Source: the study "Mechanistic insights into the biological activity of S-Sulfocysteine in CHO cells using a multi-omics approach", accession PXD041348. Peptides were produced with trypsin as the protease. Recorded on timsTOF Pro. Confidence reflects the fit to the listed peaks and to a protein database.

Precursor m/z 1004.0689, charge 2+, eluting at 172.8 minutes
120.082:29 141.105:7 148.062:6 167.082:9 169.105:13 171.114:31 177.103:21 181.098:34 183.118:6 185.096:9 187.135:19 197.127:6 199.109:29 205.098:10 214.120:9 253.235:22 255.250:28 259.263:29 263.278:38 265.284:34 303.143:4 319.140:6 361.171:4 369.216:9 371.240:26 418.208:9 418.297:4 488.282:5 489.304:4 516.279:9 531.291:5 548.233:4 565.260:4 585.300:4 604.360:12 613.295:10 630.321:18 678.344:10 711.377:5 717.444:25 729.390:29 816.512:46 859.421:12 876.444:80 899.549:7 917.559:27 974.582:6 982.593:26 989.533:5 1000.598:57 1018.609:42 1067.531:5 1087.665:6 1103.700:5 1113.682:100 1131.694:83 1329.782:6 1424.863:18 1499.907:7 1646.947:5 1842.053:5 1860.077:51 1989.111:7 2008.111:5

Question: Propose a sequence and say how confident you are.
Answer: [TMTpro]-LGEIVTTIPTIGFNVE
Match probability: 99%

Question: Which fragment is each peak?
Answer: imm F 120.082, y1 148.062, int IG 171.114, int GF-CO 177.103, int PT-H2O 181.098, int PT 199.109, int GF 205.098, int NV 214.120, int GFN 319.140, y3 361.171, int GFNV 418.208, b1 418.297, int PTIGF 516.279, y5-NH3 548.233, y5 565.260, b3 604.360, int PTIGFN 630.321, y6 678.344, b4 717.444, b5 816.512, y8-NH3 859.421, y8 876.444, b6-H2O 899.549, b6 917.559, y9 989.533, b7-H2O 1000.598, b7 1018.609, a8 1103.700, b8-H2O 1113.682, b8 1131.694, b10 1329.782, b11-H2O 1424.863, b12 1499.907, b15-H2O 1842.053, b15 1860.077

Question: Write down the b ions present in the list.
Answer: b1, b3, b4, b5, b6, b7, b8, b10, b12 and b15.

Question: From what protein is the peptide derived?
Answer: ADP-ribosylation factor (Arf1, A0A8C2M4T3), residues 39 to 54; the same sequence is also encoded elsewhere (other genes: 6).

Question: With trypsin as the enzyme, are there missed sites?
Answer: Zero missed sites.